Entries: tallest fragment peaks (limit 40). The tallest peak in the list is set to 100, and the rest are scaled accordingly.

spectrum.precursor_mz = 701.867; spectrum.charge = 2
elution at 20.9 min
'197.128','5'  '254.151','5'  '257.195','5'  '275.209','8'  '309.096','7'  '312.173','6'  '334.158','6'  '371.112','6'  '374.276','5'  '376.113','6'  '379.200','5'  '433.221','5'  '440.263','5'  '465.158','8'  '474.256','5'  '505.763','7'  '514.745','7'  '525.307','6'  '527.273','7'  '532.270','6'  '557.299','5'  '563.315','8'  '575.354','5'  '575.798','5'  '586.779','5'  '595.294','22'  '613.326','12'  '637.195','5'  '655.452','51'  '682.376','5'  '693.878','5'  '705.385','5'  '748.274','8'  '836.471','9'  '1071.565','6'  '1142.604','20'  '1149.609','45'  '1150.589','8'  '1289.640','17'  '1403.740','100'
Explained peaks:
275.21  y2 +KK
374.28  y3 +V
655.45  y6 +PAL
1071.57  y10
1142.60  y11 +A
1289.64  y12 +M[+15.9949]
748.27  b7
257.20  y2-H2O
197.13  b2-CH4SO
Assignment: IM[+15.9949]AEGDDPALVKK, almost certain, 99%
Elemental formula: C60H103N15O21S; Bonds covered: 6 of 12; From protein: Phosphoglucosamine mutase (glmM, B8GXK7); Neutral mass: 1401.719 Da

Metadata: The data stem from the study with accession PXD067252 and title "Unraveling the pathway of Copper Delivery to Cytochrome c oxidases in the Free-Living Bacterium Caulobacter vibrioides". Source organism: Caulobacter vibrioides NA1000. The digestion used trypsin. For these measurements the instrument was timsTOF Pro.